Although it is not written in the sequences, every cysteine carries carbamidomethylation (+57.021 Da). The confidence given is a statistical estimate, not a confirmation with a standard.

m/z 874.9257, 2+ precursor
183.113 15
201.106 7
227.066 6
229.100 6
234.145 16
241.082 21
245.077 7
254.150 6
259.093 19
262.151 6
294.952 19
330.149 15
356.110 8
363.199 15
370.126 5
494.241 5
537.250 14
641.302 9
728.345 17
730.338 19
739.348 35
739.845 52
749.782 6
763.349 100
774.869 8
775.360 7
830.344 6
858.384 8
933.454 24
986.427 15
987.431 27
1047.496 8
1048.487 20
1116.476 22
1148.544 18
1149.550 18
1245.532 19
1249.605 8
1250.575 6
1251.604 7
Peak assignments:
- y2, 234.145
- y5, 537.250
- y7, 763.349
- y9, 933.454
- y10, 1047.496
- y11, 1148.544
- y14++, 739.348
- y15++, 774.869
- y14-H2O++, 730.338
- b2-H2O, 183.113
- b3-H2O, 254.150
- internal PM-CO, 201.106
- internal PM, 229.100
- internal PMT, 330.149
- y14++ M+1, 739.845
- y11 M+1, 1149.550
Likeliest peptide: LSAPMTTNGLPESTDSK, high
Theoretical neutral mass: 1747.8298 Da
Precursor error: +4.0 ppm
Explained intensity: 56%
Source protein: Serine/threonine-protein phosphatase 4 regulatory subunit 2 (PPP4R2, Q9NY27)
Organism: Homo sapiens
Order not shown by the fragments: L1-S2, P4-T6, G9-L10, P11-E12, S13-D15, S16-K17
Likely co-fragmented peptide: EDEEEEEESFMTSR, 2+, precursor 873.84. Ions: b2 245.077, y2 262.151, y3 363.199, y4 494.241, y6 728.345, y8 986.427

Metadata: This sample is of Homo sapiens origin. The peptide ions were fragmented by HCD.